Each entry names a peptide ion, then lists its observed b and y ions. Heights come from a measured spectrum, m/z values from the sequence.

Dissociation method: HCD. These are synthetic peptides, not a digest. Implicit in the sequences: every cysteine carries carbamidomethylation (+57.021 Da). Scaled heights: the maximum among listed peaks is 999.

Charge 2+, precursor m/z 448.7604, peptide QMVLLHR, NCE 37
mz 175.12 abundance 969 ion y1,
mz 260.11 abundance 120 ion b2,
mz 269.68 abundance 60 ion y4++,
mz 312.18 abundance 539 ion y2,
mz 359.17 abundance 70 ion b3,
mz 425.26 abundance 809 ion y3,
mz 538.35 abundance 989 ion y4,
mz 637.41 abundance 999 ion y5,
mz 768.45 abundance 190 ion y6

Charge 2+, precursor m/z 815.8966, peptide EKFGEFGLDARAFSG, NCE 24
mz 258.14 abundance 285 ion b2,
mz 405.21 abundance 714 ion b3,
mz 591.28 abundance 285 ion b5,
mz 608.32 abundance 999 ion y6,
mz 687.33 abundance 143 ion y13++,
mz 723.34 abundance 428 ion y7,
mz 734.86 abundance 571 ion b13++,
mz 738.35 abundance 143 ion b6,
mz 751.38 abundance 428 ion y14++,
mz 778.38 abundance 285 ion b14++,
mz 836.43 abundance 143 ion y8,
mz 893.45 abundance 856 ion y9,
mz 1023.48 abundance 428 ion b9,
mz 1040.52 abundance 714 ion y10,
mz 1169.56 abundance 143 ion y11,
mz 1226.58 abundance 714 ion y12,
mz 1373.65 abundance 856 ion y13

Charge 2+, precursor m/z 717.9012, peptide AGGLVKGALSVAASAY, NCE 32
mz 129.07 abundance 27 ion b2,
mz 182.08 abundance 999 ion y1,
mz 186.09 abundance 55 ion b3,
mz 253.12 abundance 630 ion y2,
mz 299.17 abundance 301 ion b4,
mz 340.15 abundance 205 ion y3,
mz 384.24 abundance 27 ion b9++,
mz 398.24 abundance 301 ion b5,
mz 411.19 abundance 82 ion y4,
mz 427.76 abundance 342 ion b10++,
mz 477.29 abundance 575 ion b11++,
mz 482.22 abundance 41 ion y5,
mz 512.81 abundance 725 ion b12++,
mz 526.33 abundance 110 ion b6,
mz 548.33 abundance 68 ion b13++,
mz 583.36 abundance 96 ion b7,
mz 591.85 abundance 96 ion b14++,
mz 654.39 abundance 178 ion b8,
mz 767.48 abundance 301 ion b9,
mz 854.51 abundance 684 ion b10,
mz 953.58 abundance 561 ion b11,
mz 1024.61 abundance 205 ion b12,
mz 1037.56 abundance 14 ion y11,
mz 1095.65 abundance 96 ion b13,
mz 1136.63 abundance 14 ion y12,
mz 1182.68 abundance 55 ion b14

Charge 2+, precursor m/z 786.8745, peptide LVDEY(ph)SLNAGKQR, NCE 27
mz 175.12 abundance 70 ion y1,
mz 213.16 abundance 130 ion b2,
mz 303.18 abundance 110 ion y2,
mz 328.19 abundance 90 ion b3,
mz 431.27 abundance 40 ion y3,
mz 457.23 abundance 60 ion b4,
mz 488.29 abundance 210 ion y4,
mz 558.76 abundance 80 ion y9++,
mz 559.33 abundance 180 ion y5,
mz 623.28 abundance 220 ion y10++,
mz 673.37 abundance 260 ion y6,
mz 680.80 abundance 999 ion y11++,
mz 700.26 abundance 80 ion b5,
mz 730.33 abundance 230 ion y12++,
mz 786.46 abundance 110 ion y7,
mz 873.49 abundance 240 ion y8,
mz 900.38 abundance 20 ion b7,
mz 1014.42 abundance 30 ion b8,
mz 1085.46 abundance 50 ion b9,
mz 1116.52 abundance 150 ion y9,
mz 1245.56 abundance 50 ion y10,
mz 1360.59 abundance 230 ion y11,
mz 1398.63 abundance 20 ion b12

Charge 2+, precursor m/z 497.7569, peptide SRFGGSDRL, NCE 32
mz 132.10 abundance 71 ion y1,
mz 244.14 abundance 285 ion b2,
mz 288.20 abundance 642 ion y2,
mz 432.21 abundance 428 ion b8++,
mz 505.25 abundance 143 ion b5,
mz 547.28 abundance 143 ion y5,
mz 592.28 abundance 143 ion b6,
mz 604.30 abundance 571 ion y6,
mz 707.31 abundance 999 ion b7,
mz 751.37 abundance 928 ion y7